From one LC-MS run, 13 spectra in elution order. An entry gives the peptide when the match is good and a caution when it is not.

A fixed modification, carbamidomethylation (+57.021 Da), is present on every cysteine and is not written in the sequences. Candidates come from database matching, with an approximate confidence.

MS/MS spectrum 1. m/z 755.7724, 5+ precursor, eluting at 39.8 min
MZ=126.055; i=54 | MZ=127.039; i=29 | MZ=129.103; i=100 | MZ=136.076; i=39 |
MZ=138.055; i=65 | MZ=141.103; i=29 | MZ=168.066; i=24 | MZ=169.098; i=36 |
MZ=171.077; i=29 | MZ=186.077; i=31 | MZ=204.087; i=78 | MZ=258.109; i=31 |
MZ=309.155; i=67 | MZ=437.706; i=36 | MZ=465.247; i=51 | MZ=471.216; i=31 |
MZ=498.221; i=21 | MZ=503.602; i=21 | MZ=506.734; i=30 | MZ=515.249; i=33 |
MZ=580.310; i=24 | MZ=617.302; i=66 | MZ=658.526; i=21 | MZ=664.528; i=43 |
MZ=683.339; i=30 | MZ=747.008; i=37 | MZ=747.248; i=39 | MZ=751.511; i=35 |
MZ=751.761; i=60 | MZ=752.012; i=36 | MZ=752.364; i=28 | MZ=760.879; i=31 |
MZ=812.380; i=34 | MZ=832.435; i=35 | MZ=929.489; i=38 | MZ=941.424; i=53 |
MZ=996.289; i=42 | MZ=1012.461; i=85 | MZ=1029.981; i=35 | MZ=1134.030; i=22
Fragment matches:
y7: 832.44
y8: 929.49
y8²⁺: 465.25
y14³⁺: 503.60
y21³⁺: 752.36
b2²⁺: 129.10
b16²⁺: 760.88
b21²⁺: 1029.98
b23²⁺: 1134.03
b6-H2O: 683.34
internal-AAD: 258.11
internal-PPAADK: 580.31
Putative peptide: KKGEEEGVGGVGANHAPPDDNHAPPAADKPPPEPQHK
Confidence in the match: low
Observed mass: 3773.826 Da

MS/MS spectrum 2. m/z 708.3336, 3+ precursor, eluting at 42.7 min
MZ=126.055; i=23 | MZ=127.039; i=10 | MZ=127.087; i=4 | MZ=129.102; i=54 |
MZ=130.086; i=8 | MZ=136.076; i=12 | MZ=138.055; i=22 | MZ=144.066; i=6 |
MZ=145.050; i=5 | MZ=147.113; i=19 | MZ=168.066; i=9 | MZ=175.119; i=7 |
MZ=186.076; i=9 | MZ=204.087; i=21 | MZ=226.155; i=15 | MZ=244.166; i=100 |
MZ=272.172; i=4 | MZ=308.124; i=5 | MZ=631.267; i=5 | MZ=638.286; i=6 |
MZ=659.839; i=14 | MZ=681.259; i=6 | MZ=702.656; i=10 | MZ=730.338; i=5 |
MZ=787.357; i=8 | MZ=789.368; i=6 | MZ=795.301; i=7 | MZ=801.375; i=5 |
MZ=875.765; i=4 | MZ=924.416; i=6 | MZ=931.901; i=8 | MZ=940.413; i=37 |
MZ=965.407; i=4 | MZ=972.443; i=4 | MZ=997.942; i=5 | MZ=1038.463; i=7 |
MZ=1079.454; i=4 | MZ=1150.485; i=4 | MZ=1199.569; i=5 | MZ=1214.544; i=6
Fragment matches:
y1: 147.11
y2: 244.17
y7: 787.36
y8: 924.42
y9: 1038.46
y19²⁺: 997.94
b6: 631.27
b7: 730.34
b8: 801.38
b10: 972.44
b12: 1199.57
b18²⁺: 940.41
y1-H2O: 129.10
y1-NH3: 130.09
y2-H2O: 226.16
b18-NH3²⁺: 931.90
parent-NH3³⁺: 702.66
Putative peptide: KSENGDVANGINHAENNDPK
Confidence in the match: high
Elemental formula: C85H135N29O35
Precursor mass error: +5.4 ppm
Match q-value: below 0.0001
Observed mass: 2121.979 Da

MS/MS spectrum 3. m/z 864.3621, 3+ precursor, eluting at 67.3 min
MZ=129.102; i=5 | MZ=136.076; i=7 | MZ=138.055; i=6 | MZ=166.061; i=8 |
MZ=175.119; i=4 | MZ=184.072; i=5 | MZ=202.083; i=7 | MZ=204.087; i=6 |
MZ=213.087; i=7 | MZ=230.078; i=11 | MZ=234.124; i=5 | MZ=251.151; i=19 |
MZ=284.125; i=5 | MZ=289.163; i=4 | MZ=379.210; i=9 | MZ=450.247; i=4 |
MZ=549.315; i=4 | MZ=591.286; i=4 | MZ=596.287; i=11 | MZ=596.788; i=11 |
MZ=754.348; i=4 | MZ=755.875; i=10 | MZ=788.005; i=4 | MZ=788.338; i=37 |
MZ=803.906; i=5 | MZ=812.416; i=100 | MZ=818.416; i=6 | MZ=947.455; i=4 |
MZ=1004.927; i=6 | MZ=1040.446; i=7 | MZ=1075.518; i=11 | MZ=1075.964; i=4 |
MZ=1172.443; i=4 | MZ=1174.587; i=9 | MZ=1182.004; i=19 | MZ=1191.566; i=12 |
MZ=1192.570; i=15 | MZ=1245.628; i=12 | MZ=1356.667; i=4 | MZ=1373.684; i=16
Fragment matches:
y10: 1191.57
y10²⁺: 596.29
y21³⁺: 788.01
b2: 230.08
y1-H2O: 129.10
a2: 202.08
y10²⁺ 13C: 596.79
y10 13C: 1192.57
Putative peptide: NDPDAADEDNVEDPGFEDDKQQK
Confidence in the match: low
Observed mass: 2590.064 Da

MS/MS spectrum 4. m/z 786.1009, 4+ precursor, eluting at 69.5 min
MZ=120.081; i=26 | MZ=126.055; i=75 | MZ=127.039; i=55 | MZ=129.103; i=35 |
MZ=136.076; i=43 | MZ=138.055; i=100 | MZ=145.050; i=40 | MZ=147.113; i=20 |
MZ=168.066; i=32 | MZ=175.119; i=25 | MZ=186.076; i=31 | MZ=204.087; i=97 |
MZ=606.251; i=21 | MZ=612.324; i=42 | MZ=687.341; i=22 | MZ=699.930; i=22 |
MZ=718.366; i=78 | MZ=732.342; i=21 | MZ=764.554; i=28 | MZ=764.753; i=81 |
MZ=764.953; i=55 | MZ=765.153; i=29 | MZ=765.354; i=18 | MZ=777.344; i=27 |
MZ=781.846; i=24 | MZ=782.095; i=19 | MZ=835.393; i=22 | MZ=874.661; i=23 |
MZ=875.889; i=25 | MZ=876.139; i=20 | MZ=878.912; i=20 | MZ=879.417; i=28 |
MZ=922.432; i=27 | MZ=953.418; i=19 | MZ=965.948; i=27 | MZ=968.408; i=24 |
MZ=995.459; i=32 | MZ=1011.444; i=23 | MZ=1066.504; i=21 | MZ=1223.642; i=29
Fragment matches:
y1: 147.11
y11: 1223.64
y11²⁺: 612.32
y13²⁺: 718.37
y15²⁺: 835.39
y16²⁺: 878.91
y17²⁺: 922.43
y18²⁺: 965.95
b11: 968.41
b13²⁺: 606.25
y1-H2O: 129.10
parent-NH3⁴⁺: 781.85
parent-NH3⁴⁺ 13C: 782.10
y16²⁺ 13C: 879.42
Putative peptide: GGDGDHGISTANESSSSM[+15.9949]PDPTEGHQNISLK
Confidence in the match: fairly high
Elemental formula: C125H197N39O54S
Precursor mass error: +5.0 ppm
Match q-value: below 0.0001
Observed mass: 3140.374 Da

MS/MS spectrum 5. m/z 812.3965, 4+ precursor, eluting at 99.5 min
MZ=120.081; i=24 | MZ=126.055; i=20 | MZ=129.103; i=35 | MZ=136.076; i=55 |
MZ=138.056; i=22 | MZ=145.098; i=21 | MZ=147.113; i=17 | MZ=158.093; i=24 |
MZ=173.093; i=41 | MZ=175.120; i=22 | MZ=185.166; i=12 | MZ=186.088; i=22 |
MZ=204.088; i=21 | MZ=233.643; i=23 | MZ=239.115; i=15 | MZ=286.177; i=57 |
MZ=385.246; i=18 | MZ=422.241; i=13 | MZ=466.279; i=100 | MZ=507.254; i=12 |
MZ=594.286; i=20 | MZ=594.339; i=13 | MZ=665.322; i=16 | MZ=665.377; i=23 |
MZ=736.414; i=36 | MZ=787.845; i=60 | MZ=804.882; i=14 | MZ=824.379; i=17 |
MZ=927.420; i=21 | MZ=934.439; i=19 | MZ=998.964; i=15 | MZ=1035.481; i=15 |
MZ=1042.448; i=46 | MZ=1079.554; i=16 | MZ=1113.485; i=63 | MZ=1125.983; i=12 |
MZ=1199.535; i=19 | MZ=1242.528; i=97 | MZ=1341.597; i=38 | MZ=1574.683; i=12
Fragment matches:
y1: 175.12
y4: 466.28
y4²⁺: 233.64
y5: 594.34
y6: 665.38
y7: 736.41
y10: 1079.55
b2: 239.12
b13: 1574.68
b13²⁺: 787.85
b16²⁺: 934.44
b21²⁺: 1199.54
y1-NH3: 158.09
internal-TA-CO: 145.10
internal-TA: 173.09
internal-QPPV: 422.24
imm. F: 120.08
imm. Y: 136.08
Putative peptide: THNSQFNHPYGYQPPVQTADDIAAQPPPR
Confidence in the match: fairly high
Elemental formula: C144H208N42O45
Precursor mass error: +8.9 ppm
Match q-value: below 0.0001
Observed mass: 3245.557 Da

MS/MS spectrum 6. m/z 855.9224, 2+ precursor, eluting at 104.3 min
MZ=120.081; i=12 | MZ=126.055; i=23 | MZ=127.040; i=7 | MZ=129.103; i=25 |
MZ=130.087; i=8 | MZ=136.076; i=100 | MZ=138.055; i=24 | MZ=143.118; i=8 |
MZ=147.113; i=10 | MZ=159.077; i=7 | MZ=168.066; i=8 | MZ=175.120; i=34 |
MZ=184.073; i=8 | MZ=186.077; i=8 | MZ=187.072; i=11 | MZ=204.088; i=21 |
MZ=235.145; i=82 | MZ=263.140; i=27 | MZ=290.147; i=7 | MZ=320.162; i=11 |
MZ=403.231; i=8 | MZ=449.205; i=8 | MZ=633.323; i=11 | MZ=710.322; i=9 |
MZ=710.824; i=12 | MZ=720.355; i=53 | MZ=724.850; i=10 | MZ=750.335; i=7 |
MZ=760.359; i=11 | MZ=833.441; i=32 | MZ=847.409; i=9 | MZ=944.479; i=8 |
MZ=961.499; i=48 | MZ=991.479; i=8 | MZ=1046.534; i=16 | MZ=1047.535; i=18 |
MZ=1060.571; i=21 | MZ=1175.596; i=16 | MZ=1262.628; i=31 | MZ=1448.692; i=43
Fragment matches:
y1: 175.12
y2: 290.15
y3: 403.23
y5: 633.32
y6: 720.36
y7: 833.44
y8: 961.50
y9: 1060.57
y10: 1175.60
y11: 1262.63
y13: 1448.69
y13²⁺: 724.85
b2: 263.14
b3: 320.16
b4: 449.21
b7: 750.34
b9: 991.48
y8-NH3: 944.48
a2: 235.15
parent-NH3²⁺: 847.41
internal-GE-CO: 159.08
internal-GE: 187.07
imm. Y: 136.08
Putative peptide: YVGESDVQISTEIDR
Confidence in the match: high
Elemental formula: C72H115N19O29
Precursor mass error: +11.4 ppm
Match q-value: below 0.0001
Observed mass: 1709.830 Da

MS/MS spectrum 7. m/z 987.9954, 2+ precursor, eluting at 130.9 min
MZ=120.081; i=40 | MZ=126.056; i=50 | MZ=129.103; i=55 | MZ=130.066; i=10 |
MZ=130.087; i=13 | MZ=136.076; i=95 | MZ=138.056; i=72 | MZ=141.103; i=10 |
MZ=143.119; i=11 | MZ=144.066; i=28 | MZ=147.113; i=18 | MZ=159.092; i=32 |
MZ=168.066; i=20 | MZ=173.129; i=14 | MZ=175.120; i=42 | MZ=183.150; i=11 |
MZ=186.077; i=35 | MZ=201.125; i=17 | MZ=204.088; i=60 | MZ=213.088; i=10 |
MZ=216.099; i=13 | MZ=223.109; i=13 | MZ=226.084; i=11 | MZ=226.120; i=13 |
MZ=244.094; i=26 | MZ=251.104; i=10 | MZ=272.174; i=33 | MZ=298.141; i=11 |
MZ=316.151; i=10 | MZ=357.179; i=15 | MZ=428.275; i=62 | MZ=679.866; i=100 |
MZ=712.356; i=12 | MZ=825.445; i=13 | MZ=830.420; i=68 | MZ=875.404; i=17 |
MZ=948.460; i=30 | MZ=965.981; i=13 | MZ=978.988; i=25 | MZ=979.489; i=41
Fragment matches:
y1: 175.12
y2: 272.17
y3: 428.28
y12²⁺: 679.87
y14²⁺: 830.42
b2: 201.13
b3: 316.15
y5-NH3: 712.36
y6-NH3: 825.45
b3-H2O: 298.14
a2: 173.13
parent-H2O²⁺: 978.99
imm. W: 159.09
parent-H2O²⁺ 13C: 979.49
Putative peptide: VTDWDGSTATVLWDRPR
Confidence in the match: fairly high
Elemental formula: C87H131N25O28
Precursor mass error: +8.5 ppm
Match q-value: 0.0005
Observed mass: 1973.976 Da

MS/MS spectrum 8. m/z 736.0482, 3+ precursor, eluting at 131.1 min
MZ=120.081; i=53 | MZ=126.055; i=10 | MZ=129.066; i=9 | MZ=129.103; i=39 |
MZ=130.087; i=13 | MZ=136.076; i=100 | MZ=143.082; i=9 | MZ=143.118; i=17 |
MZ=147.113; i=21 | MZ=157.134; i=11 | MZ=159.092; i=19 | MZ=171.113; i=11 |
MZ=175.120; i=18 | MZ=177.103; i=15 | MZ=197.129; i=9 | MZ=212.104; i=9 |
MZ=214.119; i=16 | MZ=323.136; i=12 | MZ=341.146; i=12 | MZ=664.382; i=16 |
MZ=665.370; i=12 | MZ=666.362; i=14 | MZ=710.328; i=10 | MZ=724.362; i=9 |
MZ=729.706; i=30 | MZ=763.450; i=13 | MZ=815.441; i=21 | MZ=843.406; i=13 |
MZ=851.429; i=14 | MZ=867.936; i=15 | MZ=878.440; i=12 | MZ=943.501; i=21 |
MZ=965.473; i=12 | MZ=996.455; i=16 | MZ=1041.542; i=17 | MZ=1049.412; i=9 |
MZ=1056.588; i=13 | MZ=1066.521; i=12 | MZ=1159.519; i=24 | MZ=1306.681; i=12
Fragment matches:
y1: 147.11
y6: 665.37
y8: 851.43
y9: 965.47
y10: 1066.52
b7: 664.38
b8: 763.45
b10: 1041.54
y1-H2O: 129.10
y1-NH3: 130.09
imm. F: 120.08
imm. Y: 136.08
Putative peptide: GTHGVIVVYDVTNGESFANVK
Confidence in the match: fairly high
Elemental formula: C98H152N26O32
Precursor mass error: +7.3 ppm
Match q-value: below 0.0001
Observed mass: 2205.123 Da

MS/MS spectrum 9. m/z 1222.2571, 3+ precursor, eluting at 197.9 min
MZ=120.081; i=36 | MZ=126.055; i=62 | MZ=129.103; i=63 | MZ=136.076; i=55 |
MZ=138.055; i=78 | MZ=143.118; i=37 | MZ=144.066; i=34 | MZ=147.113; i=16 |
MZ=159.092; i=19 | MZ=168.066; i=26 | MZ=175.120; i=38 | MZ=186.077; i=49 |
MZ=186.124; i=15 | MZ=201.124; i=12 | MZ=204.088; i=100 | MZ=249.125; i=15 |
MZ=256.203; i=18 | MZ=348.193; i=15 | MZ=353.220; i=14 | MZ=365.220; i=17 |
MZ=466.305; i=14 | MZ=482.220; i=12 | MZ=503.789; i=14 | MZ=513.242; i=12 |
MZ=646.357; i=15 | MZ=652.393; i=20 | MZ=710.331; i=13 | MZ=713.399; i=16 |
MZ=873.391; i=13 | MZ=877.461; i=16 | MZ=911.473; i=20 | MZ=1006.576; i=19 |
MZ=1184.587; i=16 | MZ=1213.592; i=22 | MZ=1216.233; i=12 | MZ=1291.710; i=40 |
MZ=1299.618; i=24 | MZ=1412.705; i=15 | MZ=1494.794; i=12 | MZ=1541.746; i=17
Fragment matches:
y1: 175.12
y5: 652.39
y8: 911.47
y10: 1184.59
y11: 1299.62
y12: 1412.71
y13: 1541.75
parent-H2O³⁺: 1216.23
imm. F: 120.08
imm. Y: 136.08
Putative peptide: TTSGKPFNYFTYGVACTEVEIDCLSGDHQVLR
Confidence in the match: low
Observed mass: 3663.749 Da

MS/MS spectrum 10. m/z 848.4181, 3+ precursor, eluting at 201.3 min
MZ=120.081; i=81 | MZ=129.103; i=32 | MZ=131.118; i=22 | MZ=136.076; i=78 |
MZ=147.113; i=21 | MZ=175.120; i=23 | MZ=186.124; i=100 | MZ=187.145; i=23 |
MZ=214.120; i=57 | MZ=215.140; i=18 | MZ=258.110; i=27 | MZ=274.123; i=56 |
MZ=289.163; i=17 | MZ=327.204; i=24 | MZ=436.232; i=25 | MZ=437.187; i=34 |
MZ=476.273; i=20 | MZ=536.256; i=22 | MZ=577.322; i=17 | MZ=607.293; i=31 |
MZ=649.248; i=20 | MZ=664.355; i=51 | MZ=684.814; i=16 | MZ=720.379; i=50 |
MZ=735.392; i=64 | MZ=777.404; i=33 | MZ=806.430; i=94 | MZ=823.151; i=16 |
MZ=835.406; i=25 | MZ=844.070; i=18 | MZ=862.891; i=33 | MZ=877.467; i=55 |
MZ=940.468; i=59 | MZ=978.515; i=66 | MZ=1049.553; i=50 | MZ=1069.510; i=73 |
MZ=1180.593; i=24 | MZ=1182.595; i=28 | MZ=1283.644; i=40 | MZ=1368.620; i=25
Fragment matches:
y1: 175.12
y2: 289.16
y3: 436.23
y6: 777.40
y7: 940.47
y8: 1069.51
y9: 1182.60
y10: 1283.64
b2: 214.12
b3: 327.20
a2: 186.12
internal-IT-CO: 187.15
internal-IT: 215.14
internal-LC: 274.12
imm. F: 120.08
imm. Y: 136.08
Putative peptide: NVLSEEDLCSITIEYNNLFNR
Confidence in the match: high
Elemental formula: C109H171N29O39S
Precursor mass error: +12.4 ppm
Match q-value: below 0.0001
Observed mass: 2542.232 Da

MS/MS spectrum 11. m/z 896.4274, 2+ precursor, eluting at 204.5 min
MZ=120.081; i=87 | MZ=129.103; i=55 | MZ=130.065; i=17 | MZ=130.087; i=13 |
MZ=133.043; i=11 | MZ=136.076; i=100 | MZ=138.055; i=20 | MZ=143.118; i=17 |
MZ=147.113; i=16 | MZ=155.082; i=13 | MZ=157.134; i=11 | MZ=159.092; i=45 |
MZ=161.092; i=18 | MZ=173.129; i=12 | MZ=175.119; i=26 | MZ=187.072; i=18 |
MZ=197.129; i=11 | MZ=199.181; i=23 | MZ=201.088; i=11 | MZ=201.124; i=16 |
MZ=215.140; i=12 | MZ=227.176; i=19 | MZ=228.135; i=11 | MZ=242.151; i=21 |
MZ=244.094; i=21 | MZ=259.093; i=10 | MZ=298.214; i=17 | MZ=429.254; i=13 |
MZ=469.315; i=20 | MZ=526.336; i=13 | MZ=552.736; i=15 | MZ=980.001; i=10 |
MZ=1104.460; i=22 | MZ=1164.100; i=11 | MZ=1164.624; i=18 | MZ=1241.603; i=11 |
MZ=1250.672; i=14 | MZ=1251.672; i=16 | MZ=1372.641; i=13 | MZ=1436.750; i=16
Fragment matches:
y2: 161.09
b2: 227.18
b3: 298.21
b4: 429.25
b12-H2O: 1241.60
a2: 199.18
Putative peptide: LIAMLTASAEEEEGGEAA
Confidence in the match: low
Observed mass: 1790.840 Da

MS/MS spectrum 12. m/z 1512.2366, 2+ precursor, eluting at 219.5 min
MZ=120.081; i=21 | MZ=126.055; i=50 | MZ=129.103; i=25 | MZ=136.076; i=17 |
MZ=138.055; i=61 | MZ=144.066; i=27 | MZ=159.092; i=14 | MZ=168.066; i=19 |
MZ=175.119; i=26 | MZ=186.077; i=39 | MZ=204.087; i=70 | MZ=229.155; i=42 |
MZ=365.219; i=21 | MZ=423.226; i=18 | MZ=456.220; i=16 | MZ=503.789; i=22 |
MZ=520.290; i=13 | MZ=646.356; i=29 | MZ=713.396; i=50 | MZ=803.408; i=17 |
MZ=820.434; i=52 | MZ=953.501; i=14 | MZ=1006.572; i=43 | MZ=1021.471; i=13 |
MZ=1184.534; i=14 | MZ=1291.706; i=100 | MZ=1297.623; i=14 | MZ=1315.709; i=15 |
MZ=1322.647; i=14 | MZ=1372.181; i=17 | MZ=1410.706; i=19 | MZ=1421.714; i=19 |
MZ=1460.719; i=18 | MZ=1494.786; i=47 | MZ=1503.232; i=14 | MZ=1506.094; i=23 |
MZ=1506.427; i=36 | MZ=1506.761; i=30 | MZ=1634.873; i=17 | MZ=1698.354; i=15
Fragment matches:
y3: 423.23
y14: 1634.87
y1-H2O: 129.10
parent-H2O²⁺: 1503.23
imm. F: 120.08
Putative peptide: GSLECFDTNFAFGSEQIIQTLEIFEK
Confidence in the match: low
Observed mass: 3022.459 Da

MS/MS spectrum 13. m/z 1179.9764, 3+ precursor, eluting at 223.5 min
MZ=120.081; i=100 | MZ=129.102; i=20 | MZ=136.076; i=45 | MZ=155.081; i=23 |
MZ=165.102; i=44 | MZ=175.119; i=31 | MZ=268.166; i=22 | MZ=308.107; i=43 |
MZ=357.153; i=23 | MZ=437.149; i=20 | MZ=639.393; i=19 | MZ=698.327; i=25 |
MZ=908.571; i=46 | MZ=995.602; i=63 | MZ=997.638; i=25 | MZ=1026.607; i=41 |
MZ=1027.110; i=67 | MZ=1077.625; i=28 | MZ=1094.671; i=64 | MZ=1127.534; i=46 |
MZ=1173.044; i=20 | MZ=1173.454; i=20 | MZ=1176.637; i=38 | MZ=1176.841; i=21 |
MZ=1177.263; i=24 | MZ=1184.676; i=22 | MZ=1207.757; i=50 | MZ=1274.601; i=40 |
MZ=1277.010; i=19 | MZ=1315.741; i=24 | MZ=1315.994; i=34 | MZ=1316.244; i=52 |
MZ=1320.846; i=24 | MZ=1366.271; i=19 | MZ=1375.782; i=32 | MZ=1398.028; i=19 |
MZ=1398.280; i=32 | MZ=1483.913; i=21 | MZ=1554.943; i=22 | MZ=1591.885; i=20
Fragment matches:
y1: 175.12
imm. F: 120.08
Putative peptide: KAILEGLEVEFAMAPLPLVAGVLGSDGGTWGARGR
Confidence in the match: low
Runners-up: NNQPPFPPINLLGDFAGGSLLCAFGILLALLER (very low)
Observed mass: 3536.907 Da

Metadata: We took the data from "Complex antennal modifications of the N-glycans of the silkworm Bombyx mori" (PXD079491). The sample was taken from Bombyx mori. Recorded for this sample: extract: HILIC glycopeptide enrichment, trypsin in-solution digest. Cleaved with trypsin. Spectra were recorded on Q Exactive HF using HCD fragmentation.